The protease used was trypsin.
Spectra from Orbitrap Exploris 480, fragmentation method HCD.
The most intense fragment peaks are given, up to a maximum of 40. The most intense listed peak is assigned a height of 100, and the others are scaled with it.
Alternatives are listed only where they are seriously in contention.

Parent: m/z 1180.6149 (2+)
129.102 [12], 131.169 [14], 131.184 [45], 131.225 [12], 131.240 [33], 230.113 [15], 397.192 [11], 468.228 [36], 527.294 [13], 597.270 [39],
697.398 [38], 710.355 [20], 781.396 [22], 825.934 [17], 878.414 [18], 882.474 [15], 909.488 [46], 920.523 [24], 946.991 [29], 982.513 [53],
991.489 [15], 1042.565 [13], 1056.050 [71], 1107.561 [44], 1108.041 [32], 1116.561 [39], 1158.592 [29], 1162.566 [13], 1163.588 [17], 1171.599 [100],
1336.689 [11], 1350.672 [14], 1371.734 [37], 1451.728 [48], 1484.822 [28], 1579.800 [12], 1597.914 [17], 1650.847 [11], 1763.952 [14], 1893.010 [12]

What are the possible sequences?
* TQISAAHTREQLDKAIEAFCK [0.90]

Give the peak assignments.
y1-H2O 129.102, b2 230.113, y3 397.192, y4 468.228, int(REQL) 527.294, y5 597.270, y6 710.355, y7 781.396, b15++ 825.934, b16++ 882.474, y8 909.488, b17++ 946.991, b18++ 982.513, b19++ 1056.050, b20++ 1107.561, precursor-H2O++ 1171.599, b12 1336.689, b13 1451.728, b14 1579.800, b15 1650.847, b16 1763.952

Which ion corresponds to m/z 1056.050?
The m/z 1056.050 peak is b19++, meaning the first 19 residues (TQISAAHTREQLDKAIEAF), charge 2+.

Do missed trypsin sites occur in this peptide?
Number missed: 2, directly after R9 and K14.

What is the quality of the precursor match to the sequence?
By calculation the m/z is 1180.6050, which means an error of +8.4 ppm.

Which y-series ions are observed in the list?
y3, y4, y5, y6, y7 and y8.